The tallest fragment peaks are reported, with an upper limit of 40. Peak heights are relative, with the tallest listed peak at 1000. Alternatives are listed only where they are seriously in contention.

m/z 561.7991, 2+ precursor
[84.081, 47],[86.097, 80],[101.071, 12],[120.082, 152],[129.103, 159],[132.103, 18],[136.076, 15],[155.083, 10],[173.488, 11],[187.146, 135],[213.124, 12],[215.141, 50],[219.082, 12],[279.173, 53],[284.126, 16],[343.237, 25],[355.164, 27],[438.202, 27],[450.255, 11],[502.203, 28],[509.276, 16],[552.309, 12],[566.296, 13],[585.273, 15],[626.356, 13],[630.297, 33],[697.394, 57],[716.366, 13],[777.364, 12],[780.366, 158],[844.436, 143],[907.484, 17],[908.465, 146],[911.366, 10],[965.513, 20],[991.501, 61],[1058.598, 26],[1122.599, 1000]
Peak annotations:
- y1 +L, 132.103
- y2 +F, 279.173
- y7, 780.366
- y8 +K, 908.465
- b2 +TL, 215.141
- b3 +K, 343.237
- b6 +PGE, 626.356
- b7 +A, 697.394
- b8 +M[Oxidation], 844.436
- b9 +F, 991.501
- y7-CH4SO, 716.366
- a2, 187.146
- prec, 1122.599
- PG internal, 155.083
- AM[Oxidation] internal, 219.082
- PGE internal, 284.126
- PGEA internal, 355.164
- PGEAM[Oxidation] internal, 502.203
- K-NH3 immonium, 84.081
- L/I immonium, 86.097
- F immonium, 120.082
Call: TLKPGEAM[Oxidation]FL
Certainty: 99%
Mods: oxidation on M8; Monoisotopic mass: 1121.5791 Da; Bond coverage: 6 of 9; Protein match: Mannose-6-phosphate isomerase (MPI, P34949); Location: 261-270; Residues the ladder does not order: T1-L2, P4-E6

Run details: Biological source: Homo sapiens. Sample conditions: run type: fraction series; strain: SK-N-MC expressing HLA-A*02:01; material: cells; health: Ewing sarcoma; treatment: untreated; extract: HLA class I peptides (bb7.2 immunoprecipitation); fraction: 7. There was no protease digestion in this experiment. The instrument used was Orbitrap Fusion.